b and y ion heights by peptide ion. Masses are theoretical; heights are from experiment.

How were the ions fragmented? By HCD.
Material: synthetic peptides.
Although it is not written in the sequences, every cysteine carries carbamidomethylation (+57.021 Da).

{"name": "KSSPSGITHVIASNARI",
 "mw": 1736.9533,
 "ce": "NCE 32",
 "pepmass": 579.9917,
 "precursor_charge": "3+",
 "mass": [132.102, 216.134, 244.129, 288.203, 303.166, 359.240, 372.722, 379.706, 422.256, 448.235, 473.283, 490.785, 497.769, 541.309, 544.273, 554.311, 560.315, 589.830, 597.851, 626.362, 631.352, 633.346, 657.357, 669.878, 690.367, 718.404, 744.436, 758.404, 761.920, 803.937, 805.436, 843.505, 895.463, 980.564, 994.532, 1081.611],
 "ab": [67, 119, 8, 19, 68, 65, 8, 24, 12, 890, 57, 179, 382, 85, 34, 98, 246, 46, 11, 63, 721, 27, 68, 82, 14, 416, 999, 246, 253, 14, 356, 308, 131, 108, 15, 87],
 "ion": ["y1", "b2", "b5²⁺", "y2", "b3", "y3", "y7²⁺", "b8²⁺", "y8²⁺", "b9²⁺", "y4", "y9²⁺", "b10²⁺", "y10²⁺", "b6", "b11²⁺", "y5", "b12²⁺", "y11²⁺", "y12²⁺", "y6", "b13²⁺", "b7", "y13²⁺", "b14²⁺", "y14²⁺", "y7", "b8", "y15²⁺", "b16²⁺", "y16²⁺", "y8", "b9", "y9", "b10", "y10"]}

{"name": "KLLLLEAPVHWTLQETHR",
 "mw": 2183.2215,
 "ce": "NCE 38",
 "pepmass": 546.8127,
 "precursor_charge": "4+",
 "mass": [156.593, 175.119, 207.116, 242.186, 271.638, 312.178, 335.667, 355.270, 355.744, 392.209, 403.204, 413.226, 468.354, 468.577, 492.257, 535.271, 535.773, 542.268, 557.853, 581.438, 604.302, 650.892, 653.836, 670.327, 701.416, 702.363, 710.481, 737.881, 781.518, 783.411, 802.402, 858.944, 884.458, 915.487, 977.639, 1070.538, 1114.698, 1207.597, 1306.665, 1403.718],
 "ab": [99, 890, 215, 209, 34, 419, 31, 379, 32, 52, 30, 905, 654, 51, 85, 45, 106, 999, 206, 477, 902, 96, 46, 651, 109, 568, 302, 322, 177, 256, 211, 221, 729, 127, 171, 725, 60, 236, 65, 56],
 "ion": ["y2²⁺", "y1", "y3²⁺", "b2", "y4²⁺", "y2", "y5²⁺", "b3", "b6²⁺", "y6²⁺", "y9³⁺", "y3", "b4", "y11³⁺", "y12³⁺", "y13³⁺", "y8²⁺", "y4", "b10²⁺", "b5", "y9²⁺", "b11²⁺", "y10²⁺", "y5", "b12²⁺", "y11²⁺", "b6", "y12²⁺", "b7", "y6", "y13²⁺", "y14²⁺", "y7", "y15²⁺", "b9", "y8", "b10", "y9", "y10", "y11"]}

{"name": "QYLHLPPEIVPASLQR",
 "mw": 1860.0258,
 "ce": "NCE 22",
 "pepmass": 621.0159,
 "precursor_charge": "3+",
 "mass": [175.119, 336.195, 376.708, 385.730, 425.235, 489.756, 503.294, 542.272, 546.298, 555.319, 574.331, 595.832, 603.846, 655.356, 671.383, 770.452, 883.536, 978.504, 1091.588, 1190.657],
 "ab": [4, 597, 4, 78, 5, 112, 35, 6, 394, 5, 35, 176, 56, 53, 999, 57, 14, 117, 179, 132],
 "ion": ["y1", "y6²⁺", "b6²⁺", "y7²⁺", "b7²⁺", "b8²⁺", "y4", "b4", "b9²⁺", "y10²⁺", "y5", "b10²⁺", "y11²⁺", "b5", "y6", "y7", "y8", "b8", "b9", "b10"]}

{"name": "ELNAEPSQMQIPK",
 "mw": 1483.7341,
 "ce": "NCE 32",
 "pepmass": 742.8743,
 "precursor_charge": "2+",
 "mass": [147.113, 243.134, 244.166, 357.177, 357.250, 428.214, 464.750, 485.308, 529.271, 557.257, 616.349, 744.407, 831.439, 869.400, 928.492, 1057.535, 1128.572, 1242.615],
 "ab": [155, 135, 659, 161, 87, 123, 107, 63, 41, 43, 39, 32, 45, 30, 999, 152, 71, 70],
 "ion": ["y1", "b2", "y2", "b3", "y3", "b4", "y8²⁺", "y4", "y9²⁺", "b5", "y5", "y6", "y7", "b8", "y8", "y9", "y10", "y11"]}

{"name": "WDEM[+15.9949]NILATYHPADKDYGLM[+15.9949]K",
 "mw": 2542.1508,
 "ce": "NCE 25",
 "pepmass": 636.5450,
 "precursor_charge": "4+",
 "mass": [147.113, 294.148, 302.114, 371.676, 407.232, 430.876, 431.156, 435.723, 464.254, 485.231, 493.237, 518.913, 542.592, 577.282, 578.192, 580.287, 617.982, 627.317, 639.621, 645.811, 655.996, 692.234, 695.808, 705.008, 727.343, 742.344, 748.022, 777.867, 786.364, 805.319, 813.385, 869.927, 870.439, 918.403, 926.469, 983.491, 1153.556],
 "ab": [35, 22, 101, 12, 6, 24, 31, 15, 36, 15, 8, 75, 103, 143, 37, 160, 14, 127, 17, 109, 20, 228, 20, 64, 99, 100, 74, 331, 92, 247, 999, 688, 622, 22, 28, 28, 67],
 "ion": ["y1", "y2", "b2", "y6²⁺", "y3", "y11³⁺", "b3", "y7²⁺", "y4", "y12³⁺", "y8²⁺", "y13³⁺", "y14³⁺", "y10²⁺", "b4", "y15³⁺", "y16³⁺", "y5", "b16³⁺", "y11²⁺", "y17³⁺", "b5", "b11²⁺", "y18³⁺", "y12²⁺", "y6", "y19³⁺", "y13²⁺", "y20³⁺", "b6", "y14²⁺", "y15²⁺", "y7", "b7", "y16²⁺", "y17²⁺", "y10"]}

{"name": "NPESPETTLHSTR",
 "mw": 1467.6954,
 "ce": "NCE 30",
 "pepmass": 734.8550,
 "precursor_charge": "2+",
 "mass": [175.119, 212.103, 341.146, 363.199, 428.178, 500.258, 521.270, 564.786, 677.833, 714.389, 815.437, 944.480, 1041.532, 1128.564, 1257.607],
 "ab": [29, 270, 209, 80, 120, 148, 135, 177, 364, 113, 130, 40, 999, 633, 149],
 "ion": ["y1", "b2", "b3", "y3", "b4", "y4", "y9²⁺", "y10²⁺", "y12²⁺", "y6", "y7", "y8", "y9", "y10", "y11"]}

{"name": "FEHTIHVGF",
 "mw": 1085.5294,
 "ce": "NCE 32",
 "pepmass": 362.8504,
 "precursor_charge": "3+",
 "mass": [166.086, 207.592, 223.108, 277.118, 383.188, 405.716, 414.177, 459.235, 515.225, 628.309, 673.367, 765.368],
 "ab": [999, 33, 458, 93, 403, 81, 255, 170, 307, 185, 84, 127],
 "ion": ["y1", "b3²⁺", "y2", "b2", "b6²⁺", "y7²⁺", "b3", "y4", "b4", "b5", "y6", "b6"]}

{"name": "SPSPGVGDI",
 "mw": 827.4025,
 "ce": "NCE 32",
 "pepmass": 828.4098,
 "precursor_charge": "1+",
 "mass": [132.102, 185.092, 247.129, 272.124, 304.150, 369.177, 403.219, 426.198, 460.240, 525.267, 557.293, 582.288, 644.325, 697.315, 741.378],
 "ab": [14, 119, 28, 89, 30, 20, 37, 391, 28, 121, 999, 22, 90, 46, 25],
 "ion": ["y1", "b2", "y2", "b3", "y3", "b4", "y4", "b5", "y5", "b6", "y6", "b7", "y7", "b8", "y8"]}

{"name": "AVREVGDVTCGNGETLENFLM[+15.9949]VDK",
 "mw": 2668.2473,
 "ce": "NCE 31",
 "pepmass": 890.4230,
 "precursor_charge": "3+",
 "mass": [147.113, 262.140, 327.214, 361.208, 456.257, 464.248, 508.244, 555.325, 621.328, 658.307, 727.373, 768.396, 826.442, 882.439, 927.489, 1011.482, 1087.520, 1124.566, 1144.542, 1225.613, 1258.584, 1315.606],
 "ab": [284, 274, 123, 408, 112, 184, 371, 308, 330, 255, 999, 290, 700, 649, 626, 533, 176, 365, 157, 398, 231, 191],
 "ion": ["y1", "y2", "b3", "y3", "b4", "b9²⁺", "y4", "b5", "y5", "b13²⁺", "b7", "y6", "b8", "y7", "b9", "y8", "b10", "y9", "b11", "y10", "b12", "b13"]}

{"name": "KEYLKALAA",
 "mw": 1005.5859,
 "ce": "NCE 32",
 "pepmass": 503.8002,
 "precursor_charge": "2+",
 "mass": [161.092, 258.145, 274.176, 331.697, 345.213, 367.216, 421.208, 423.758, 459.276, 473.308, 534.292, 586.392, 662.387, 733.424, 749.456, 846.508, 878.498, 917.545],
 "ab": [999, 319, 124, 26, 66, 239, 256, 384, 245, 534, 630, 307, 468, 741, 761, 401, 557, 77],
 "ion": ["y2", "b2", "y3", "b5²⁺", "y4", "b6²⁺", "b3", "b7²⁺", "b8²⁺", "y5", "b4", "y6", "b5", "b6", "y7", "b7", "y8", "b8"]}

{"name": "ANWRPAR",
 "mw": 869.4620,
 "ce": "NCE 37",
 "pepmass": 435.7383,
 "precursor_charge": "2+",
 "mass": [175.119, 186.087, 343.209, 372.167, 400.220, 528.268, 696.358],
 "ab": [730, 153, 999, 42, 94, 82, 107],
 "ion": ["y1", "b2", "y3", "b3", "y6²⁺", "b4", "b6"]}

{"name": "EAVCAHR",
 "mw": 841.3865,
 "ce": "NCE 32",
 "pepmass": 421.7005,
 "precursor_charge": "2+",
 "mass": [175.119, 201.087, 272.126, 312.178, 321.661, 383.215, 543.246, 642.314, 713.351],
 "ab": [553, 217, 172, 148, 157, 424, 999, 334, 54],
 "ion": ["y1", "b2", "y4²⁺", "y2", "y5²⁺", "y3", "y4", "y5", "y6"]}